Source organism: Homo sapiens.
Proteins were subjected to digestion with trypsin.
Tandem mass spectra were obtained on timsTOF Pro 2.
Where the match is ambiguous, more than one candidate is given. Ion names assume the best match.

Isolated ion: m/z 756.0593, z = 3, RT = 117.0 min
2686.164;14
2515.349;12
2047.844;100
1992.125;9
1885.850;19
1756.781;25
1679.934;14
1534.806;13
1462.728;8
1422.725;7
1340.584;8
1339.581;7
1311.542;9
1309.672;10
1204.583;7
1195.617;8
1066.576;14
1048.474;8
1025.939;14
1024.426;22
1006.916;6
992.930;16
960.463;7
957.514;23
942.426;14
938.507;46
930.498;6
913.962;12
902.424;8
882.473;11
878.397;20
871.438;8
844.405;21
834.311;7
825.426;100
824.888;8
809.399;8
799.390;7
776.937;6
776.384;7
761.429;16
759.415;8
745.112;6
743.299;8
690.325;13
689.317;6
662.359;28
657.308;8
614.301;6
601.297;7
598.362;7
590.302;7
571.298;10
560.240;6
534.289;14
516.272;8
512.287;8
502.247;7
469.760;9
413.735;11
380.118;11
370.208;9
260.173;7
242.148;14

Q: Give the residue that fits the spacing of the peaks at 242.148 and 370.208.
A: The distance between the peaks is 128.060, which fits the residue mass of glutamine (Q), 128.059.

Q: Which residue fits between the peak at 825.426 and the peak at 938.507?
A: Gap 113.081: leucine or isoleucine (L/I), residue mass 113.084.

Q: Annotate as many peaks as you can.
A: 662.359: y5, 825.426: y6 +Y, 938.507: y7 +L, 469.760: y7^2, 1066.576: y8 +Q, 1195.617: y9 +E, 1309.672: y10 +N, 1422.725: y11 +L, 242.148: b3 +GAL, 370.208: b4 +Q, 512.287: b6 +AA, 957.514: b10, 598.362: y5-CH4SO, 761.429: y6-CH4SO

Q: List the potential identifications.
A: {"GALQAAGFQLNEQLYQM[Oxidation]IVR": 0.99}

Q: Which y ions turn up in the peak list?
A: y5, y6, y7, y8, y9, y10 and y11.